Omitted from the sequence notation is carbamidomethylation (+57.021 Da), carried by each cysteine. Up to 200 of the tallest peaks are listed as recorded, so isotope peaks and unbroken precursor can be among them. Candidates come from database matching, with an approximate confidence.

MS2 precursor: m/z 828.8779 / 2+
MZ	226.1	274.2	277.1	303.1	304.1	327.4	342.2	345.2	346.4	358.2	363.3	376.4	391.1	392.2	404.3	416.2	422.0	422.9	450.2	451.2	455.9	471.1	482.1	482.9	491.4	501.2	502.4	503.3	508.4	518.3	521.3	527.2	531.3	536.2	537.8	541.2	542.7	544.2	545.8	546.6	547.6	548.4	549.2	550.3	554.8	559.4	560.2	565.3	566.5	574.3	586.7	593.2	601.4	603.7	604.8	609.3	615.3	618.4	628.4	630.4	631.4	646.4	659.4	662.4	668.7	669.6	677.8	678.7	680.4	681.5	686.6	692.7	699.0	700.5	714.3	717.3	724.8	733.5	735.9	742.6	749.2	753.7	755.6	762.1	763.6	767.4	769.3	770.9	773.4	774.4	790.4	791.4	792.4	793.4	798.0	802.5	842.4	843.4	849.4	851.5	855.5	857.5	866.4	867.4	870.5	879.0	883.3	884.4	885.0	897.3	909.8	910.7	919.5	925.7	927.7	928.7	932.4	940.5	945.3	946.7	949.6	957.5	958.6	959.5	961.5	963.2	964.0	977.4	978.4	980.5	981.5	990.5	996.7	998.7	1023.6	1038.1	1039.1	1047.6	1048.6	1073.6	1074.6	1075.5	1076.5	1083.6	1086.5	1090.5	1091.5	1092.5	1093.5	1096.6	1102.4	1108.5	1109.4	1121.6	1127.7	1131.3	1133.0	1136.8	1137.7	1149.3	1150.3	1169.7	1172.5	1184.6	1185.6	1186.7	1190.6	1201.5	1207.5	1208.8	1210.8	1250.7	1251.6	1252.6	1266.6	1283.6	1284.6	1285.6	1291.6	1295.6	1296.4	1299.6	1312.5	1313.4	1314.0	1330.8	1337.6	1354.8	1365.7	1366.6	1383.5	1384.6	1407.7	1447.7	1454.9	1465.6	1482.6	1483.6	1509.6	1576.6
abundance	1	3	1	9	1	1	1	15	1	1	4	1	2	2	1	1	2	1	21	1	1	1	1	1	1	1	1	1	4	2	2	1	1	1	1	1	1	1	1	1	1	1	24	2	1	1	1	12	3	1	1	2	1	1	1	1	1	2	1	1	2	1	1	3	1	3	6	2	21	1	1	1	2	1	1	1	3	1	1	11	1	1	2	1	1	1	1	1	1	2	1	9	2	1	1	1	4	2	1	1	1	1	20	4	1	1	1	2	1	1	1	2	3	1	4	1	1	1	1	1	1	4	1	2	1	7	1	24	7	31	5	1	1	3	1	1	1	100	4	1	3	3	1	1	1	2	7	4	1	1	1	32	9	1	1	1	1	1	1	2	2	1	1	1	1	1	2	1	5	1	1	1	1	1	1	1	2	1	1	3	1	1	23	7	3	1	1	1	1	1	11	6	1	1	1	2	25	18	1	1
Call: [+42.0106]-MEFVQNWDGYAVR
Certainty: 99%
Modified residues: acetylation on the N-terminus; Molecular formula: C75H105N19O22S; Intensity explained: 58%; Protein: Fatty acid elongase 1 (ELO1, Q4DUK7); Position in protein: 1-13; Taxon: Trypanosoma cruzi; Stretches of unproven order: none
Interpreted peaks:
274.2  y2
303.1  b2
345.2  y3
450.2  b3
451.2  b3 isotope
508.4  y4
549.2  b4
550.3  b4 isotope
565.3  y5
566.5  y5 isotope
662.4  y6-H2O
677.8  y11++
680.4  y6
681.5  y6 isotope
742.6  y12++
774.4  b6-NH3
791.4  b6
792.4  b6 isotope
866.4  y7
867.4  y7 isotope
959.5  b7-H2O
977.4  b7
978.4  b7 isotope
980.5  y8
981.5  y8 isotope
1090.5  y9-H2O
1091.5  y9-NH3
1108.5  y9
1109.4  y9 isotope
1149.3  b9
1190.6  y10-NH3
1207.5  y10
1295.6  b10-NH3
1296.4  b10-NH3 isotope
1312.5  b10
1313.4  b10 isotope
1383.5  b11
1384.6  b11 isotope
1482.6  b12
1483.6  b12 isotope

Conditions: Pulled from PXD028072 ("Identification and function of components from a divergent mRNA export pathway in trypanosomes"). Organism: Trypanosoma cruzi Dm28c. Conditions of this sample: strain: Dm28c; genotype: wild type. Proteins were subjected to digestion with trypsin. For these measurements the instrument was LTQ Orbitrap XL ETD. Fragment tolerance: 0.5 m/z.